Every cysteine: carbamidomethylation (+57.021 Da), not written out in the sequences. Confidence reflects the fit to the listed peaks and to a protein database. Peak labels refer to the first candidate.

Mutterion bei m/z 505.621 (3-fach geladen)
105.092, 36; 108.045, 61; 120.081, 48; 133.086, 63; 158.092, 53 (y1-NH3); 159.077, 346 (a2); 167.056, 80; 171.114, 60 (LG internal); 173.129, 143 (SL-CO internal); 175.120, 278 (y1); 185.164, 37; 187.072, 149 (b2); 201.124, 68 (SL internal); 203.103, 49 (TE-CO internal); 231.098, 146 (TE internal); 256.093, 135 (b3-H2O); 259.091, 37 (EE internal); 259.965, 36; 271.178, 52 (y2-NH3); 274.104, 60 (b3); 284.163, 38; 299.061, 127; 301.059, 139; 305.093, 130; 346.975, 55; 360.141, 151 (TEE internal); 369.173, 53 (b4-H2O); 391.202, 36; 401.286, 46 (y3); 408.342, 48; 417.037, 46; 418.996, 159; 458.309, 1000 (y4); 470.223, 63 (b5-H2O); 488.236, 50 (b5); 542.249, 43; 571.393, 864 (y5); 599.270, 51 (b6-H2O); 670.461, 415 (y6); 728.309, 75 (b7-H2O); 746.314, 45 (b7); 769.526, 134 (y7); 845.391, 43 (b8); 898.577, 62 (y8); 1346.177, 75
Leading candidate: DASLTEEVVLGLLR
Conf.: 99%
Formula: C66H115N17O23; Monoisotopic mass: 1513.8352 Da; Matched intensity: 79%; Bond coverage: 10 of 13; Protein: Serine/threonine-protein phosphatase 2A 56 kDa regulatory subunit (SMACR_02633, A0A8S9A3A6); Residues: 414-427; Species: Sordaria macrospora; Stretches of unproven order: D1-A2, L4-T5

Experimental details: The sample is from Sordaria macrospora. Protease used: trypsin. Peptides were fragmented with HCD and the spectra were recorded on Q Exactive HF.